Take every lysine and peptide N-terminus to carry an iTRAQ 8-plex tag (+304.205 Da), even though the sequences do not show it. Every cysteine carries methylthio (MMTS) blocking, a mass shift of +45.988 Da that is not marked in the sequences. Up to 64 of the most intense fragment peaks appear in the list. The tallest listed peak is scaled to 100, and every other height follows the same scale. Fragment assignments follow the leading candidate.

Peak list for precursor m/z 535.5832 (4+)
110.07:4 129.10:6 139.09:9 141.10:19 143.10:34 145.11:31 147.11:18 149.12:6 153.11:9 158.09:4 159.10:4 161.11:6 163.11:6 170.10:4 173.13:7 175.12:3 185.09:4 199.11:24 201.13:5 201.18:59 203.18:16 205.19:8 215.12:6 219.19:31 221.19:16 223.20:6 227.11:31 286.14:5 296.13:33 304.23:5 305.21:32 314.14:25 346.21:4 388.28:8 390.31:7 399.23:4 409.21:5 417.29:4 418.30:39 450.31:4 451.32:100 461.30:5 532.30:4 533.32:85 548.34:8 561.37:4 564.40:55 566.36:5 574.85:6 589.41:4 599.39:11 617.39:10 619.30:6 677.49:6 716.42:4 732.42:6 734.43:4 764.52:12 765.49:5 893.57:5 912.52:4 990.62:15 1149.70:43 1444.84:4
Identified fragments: 451.32 = y1 +K, 564.40 = y2 +L, 677.49 = y3 +I, 764.52 = y4 +S, 893.57 = y5 +E, 990.62 = y6 +P, 418.30 = b1 +I, 533.32 = b2 +D, 1149.70 = b5 +PSK, 566.36 = b5-H2O++, 1444.84 = b8-H2O, 390.31 = a1, 296.13 = PES-H2O internal, 314.14 = PES internal, 599.39 = PSK-H2O internal, 617.39 = PSK internal, 732.42 = DPSK internal, 305.21 = intact tag
Putative peptide: IDPSKPESILK, probability 99%
Modifications: only the fixed ones
Calculated monoisotopic mass: 2138.3079 Da
Share of listed intensity explained: 51%
Cleavages seen: 8 of 10
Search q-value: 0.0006
Protein match: LRP chaperone MESD (MESD, Q14696)
Location: 96-106
Species: Homo sapiens
Observed mass: 2138.304 Da

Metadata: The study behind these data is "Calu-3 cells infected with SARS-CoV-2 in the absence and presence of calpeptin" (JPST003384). Species of origin: Homo sapiens. Proteins were cut into peptides with trypsin. The measurements were made on TripleTOF 5600.